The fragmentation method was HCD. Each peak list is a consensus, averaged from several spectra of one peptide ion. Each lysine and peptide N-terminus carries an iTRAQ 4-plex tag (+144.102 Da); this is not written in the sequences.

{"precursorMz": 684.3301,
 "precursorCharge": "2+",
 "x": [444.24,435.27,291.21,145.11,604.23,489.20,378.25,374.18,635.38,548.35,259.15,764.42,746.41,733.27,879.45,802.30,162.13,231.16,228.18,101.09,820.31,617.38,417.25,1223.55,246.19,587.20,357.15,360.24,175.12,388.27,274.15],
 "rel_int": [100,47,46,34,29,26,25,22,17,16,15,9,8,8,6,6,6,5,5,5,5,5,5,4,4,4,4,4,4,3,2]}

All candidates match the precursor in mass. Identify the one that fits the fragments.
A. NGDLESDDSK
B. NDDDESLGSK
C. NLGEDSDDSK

Result: B, NDDDESLGSK. Count the b and y ions that match: 3 for A, 13 for B and 3 for C.

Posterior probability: 99%
Peak annotations: y1 (291.21), y2 (378.25), y3 (435.27), y4 (548.35), y5 (635.38), y6 (764.42), y7 (879.45), b1 (259.15), b2 (374.18), b3 (489.20), b4 (604.23), b5 (733.27), b6 (820.31), y2-H2O (360.24), y3-H2O (417.25), y5-H2O (617.38), y6-H2O (746.41), b2-NH3 (357.15), b4-NH3 (587.20), b6-H2O (802.30), a1 (231.16), cleaved tag (145.11)